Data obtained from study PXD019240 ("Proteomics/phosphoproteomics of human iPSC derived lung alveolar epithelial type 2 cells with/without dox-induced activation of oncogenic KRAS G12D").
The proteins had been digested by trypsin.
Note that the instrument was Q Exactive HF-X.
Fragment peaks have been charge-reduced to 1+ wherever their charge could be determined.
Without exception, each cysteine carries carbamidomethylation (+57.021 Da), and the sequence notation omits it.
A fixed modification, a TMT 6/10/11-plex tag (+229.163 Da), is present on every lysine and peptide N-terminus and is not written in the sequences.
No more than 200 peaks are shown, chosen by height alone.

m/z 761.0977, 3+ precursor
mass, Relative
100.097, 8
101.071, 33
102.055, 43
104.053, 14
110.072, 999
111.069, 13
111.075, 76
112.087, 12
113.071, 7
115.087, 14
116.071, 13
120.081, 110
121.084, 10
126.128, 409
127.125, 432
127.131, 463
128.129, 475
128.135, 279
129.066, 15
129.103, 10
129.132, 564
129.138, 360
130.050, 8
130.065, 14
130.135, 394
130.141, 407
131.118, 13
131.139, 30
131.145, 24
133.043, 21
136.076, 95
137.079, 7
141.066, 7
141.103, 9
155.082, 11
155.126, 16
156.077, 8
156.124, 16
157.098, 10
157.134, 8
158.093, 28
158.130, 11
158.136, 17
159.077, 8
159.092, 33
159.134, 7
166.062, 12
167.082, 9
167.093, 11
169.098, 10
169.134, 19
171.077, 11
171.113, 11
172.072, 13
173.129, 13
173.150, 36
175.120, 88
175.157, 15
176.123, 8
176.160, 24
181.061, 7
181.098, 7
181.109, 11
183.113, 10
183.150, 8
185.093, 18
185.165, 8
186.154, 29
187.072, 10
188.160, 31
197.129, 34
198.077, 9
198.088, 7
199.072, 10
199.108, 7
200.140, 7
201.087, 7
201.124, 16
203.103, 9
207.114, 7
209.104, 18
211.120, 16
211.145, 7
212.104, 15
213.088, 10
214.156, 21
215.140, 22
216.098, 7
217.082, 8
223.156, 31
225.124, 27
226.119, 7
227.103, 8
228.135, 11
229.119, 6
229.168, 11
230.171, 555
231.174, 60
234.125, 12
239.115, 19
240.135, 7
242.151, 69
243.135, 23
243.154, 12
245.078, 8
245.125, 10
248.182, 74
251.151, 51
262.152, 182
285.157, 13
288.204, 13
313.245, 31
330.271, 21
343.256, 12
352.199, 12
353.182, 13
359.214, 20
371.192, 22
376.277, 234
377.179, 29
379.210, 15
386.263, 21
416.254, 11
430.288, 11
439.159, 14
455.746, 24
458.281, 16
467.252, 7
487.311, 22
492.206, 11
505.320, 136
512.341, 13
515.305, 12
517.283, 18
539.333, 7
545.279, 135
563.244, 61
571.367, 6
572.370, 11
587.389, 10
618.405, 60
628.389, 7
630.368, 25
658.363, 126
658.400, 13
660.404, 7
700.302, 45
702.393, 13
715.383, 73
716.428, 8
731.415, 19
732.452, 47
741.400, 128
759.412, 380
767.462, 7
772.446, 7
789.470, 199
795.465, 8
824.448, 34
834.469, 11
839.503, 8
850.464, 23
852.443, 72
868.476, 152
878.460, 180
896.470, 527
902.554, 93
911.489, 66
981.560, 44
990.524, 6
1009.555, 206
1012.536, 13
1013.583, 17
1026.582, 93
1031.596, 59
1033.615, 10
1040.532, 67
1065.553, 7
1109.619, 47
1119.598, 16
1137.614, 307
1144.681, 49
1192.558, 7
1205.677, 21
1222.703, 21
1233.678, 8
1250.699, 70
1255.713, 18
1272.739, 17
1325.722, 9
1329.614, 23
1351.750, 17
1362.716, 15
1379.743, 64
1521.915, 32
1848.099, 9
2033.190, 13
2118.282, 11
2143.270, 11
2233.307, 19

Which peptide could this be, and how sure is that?
1) EGEITHLQLEIGNLEK, 0.99

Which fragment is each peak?
y1 376.277
y2 505.320
y3 618.405
y4 732.452
y5 789.470
y6 902.554
y7 1031.596
y8 1144.681
y9 1272.739
b1 359.214
b3 545.279
b4 658.363
b5 759.412
b6 896.470
b7 1009.555
b8 1137.614
b9 1250.699
b10 1379.743
y2-18 487.311
y5-17 772.446
y7-18 1013.583
y9-17 1255.713
b5-18 741.400
b6-18 878.460
b8-18 1119.598
b9-17 1233.678
b10-17 1362.716
a3 517.283
a4 630.368
a5 731.415
a6 868.476
a7 981.560
a8 1109.619
a9 1222.703
a10 1351.750
internal-GE-28 159.077
internal-IG 171.113
internal-GN 172.072
internal-GE 187.072
internal-IT-18 197.129
internal-NL-28 200.140
internal-TH-28 211.120
internal-LQ-28 214.156
internal-IT 215.140
internal-HL-28 223.156
internal-EI-18 225.124
internal-NL 228.135
internal-TH 239.115
internal-LQ 242.151
internal-EI 243.135
internal-HL 251.151
internal-IGN 285.157
internal-ITH 352.199
internal-QLE-18 353.182
internal-QLE 371.192
internal-HLQ 379.210
imm. Q 101.071
imm. E 102.055
imm. H 110.072
cleaved tag 230.171
reporter 126.128
reporter 127.125
reporter 127.131
reporter 128.129
reporter 128.135
reporter 129.132
reporter 129.138
reporter 130.135
reporter 130.141
reporter 131.139
reporter 131.145
imm. H M+1 111.075
cleaved tag M+1 231.174
internal-LQ M+1 243.154

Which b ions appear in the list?
b1, b3, b4, b5, b6, b7, b8, b9 and b10.

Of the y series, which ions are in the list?
y1, y2, y3, y4, y5, y6, y7, y8 and y9.